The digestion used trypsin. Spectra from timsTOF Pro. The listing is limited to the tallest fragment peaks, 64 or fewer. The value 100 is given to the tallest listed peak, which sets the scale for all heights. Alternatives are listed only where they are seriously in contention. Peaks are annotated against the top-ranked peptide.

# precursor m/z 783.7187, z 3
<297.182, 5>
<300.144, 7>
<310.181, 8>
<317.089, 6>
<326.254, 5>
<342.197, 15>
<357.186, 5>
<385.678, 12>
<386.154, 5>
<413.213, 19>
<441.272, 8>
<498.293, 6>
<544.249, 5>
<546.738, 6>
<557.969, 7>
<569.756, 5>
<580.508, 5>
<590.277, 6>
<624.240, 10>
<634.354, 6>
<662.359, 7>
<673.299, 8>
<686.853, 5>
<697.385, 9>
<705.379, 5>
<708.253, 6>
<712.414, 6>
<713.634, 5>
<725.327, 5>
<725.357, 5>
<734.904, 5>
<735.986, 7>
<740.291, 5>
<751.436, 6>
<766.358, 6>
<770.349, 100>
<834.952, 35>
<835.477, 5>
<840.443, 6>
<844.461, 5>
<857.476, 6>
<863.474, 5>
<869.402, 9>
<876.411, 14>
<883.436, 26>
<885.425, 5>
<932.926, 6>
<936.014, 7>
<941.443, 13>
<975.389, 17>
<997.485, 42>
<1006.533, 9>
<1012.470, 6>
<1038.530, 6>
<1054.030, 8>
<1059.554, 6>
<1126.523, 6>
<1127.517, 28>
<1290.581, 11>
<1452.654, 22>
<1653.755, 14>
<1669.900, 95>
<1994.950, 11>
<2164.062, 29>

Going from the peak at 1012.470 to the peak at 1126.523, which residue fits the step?
The step is 114.053; asparagine (N) has residue mass 114.043 and matches it.

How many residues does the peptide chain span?
Its length is 20 residues.

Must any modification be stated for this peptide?
Nope.

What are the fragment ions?
413.213 (y3 +HEK); 544.249 (y4 +M); 673.299 (y5 +E); 770.349 (y6 +P); 385.678 (y6++); 883.436 (y7 +L); 1012.470 (y8 +E); 1126.523 (y9 +N); 1452.654 (y11 +YY); 876.411 (y14++ +VVT); 997.485 (y16++ +LE); 1054.030 (y17++ +I); 2164.062 (y18 +G); 697.385 (b7); 441.272 (int LEVV); 624.240 (int PEMHE)

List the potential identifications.
GQGILEVVTYYNELPEMHEK
How sure: 99%
Close rivals: none